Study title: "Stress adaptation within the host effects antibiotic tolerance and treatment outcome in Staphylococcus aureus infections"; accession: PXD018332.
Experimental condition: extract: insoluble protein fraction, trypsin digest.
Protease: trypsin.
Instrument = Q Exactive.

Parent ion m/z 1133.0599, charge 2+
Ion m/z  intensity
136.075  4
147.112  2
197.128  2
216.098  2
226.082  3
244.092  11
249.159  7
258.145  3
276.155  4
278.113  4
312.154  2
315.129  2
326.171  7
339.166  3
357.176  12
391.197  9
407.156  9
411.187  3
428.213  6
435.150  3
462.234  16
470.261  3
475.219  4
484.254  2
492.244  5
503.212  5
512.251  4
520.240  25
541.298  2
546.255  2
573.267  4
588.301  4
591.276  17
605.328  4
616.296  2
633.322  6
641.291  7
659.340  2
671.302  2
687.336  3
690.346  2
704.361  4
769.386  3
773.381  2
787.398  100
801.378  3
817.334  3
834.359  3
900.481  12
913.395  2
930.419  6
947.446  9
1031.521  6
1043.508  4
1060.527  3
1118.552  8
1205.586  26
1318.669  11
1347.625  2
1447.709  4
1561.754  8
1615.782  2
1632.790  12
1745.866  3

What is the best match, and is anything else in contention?
IYNEIANEISSMIPVEWEK
Est. probability: 95%
Close rivals: none

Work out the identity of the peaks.
147.112 y1
276.155 y2
462.234 y3
591.276 y4
690.346 y5
787.398 y6
900.481 y7
1031.521 y8
1118.552 y9
1205.586 y10
1318.669 y11
1447.709 y12
1561.754 y13
1632.790 y14
1745.866 y15
391.197 b3
520.240 b4
633.322 b5
704.361 b6
947.446 b8
1060.527 b9
258.145 y2-H2O
573.267 y4-H2O
769.386 y6-H2O
503.212 b4-NH3
616.296 b5-NH3
687.336 b6-NH3
801.378 b7-NH3
930.419 b8-NH3
1043.508 b9-NH3
1347.625 b12-H2O
249.159 a2
492.244 a4
605.328 a5
197.128 int PV
216.098 int NE-CO
226.082 int NE-H2O
244.092 int NE
278.113 int YN
315.129 int ANE
326.171 int PVE
339.166 int NEI-H2O
357.176 int NEI
407.156 int YNE
428.213 int NEIA
512.251 int PVEW
641.291 int PVEWE
136.075 imm(Y)

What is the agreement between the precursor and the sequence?
The calculated m/z equals 1133.0590; accordingly, the error equals +0.8 ppm.

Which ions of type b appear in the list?
b3, b4, b5, b6, b8 and b9.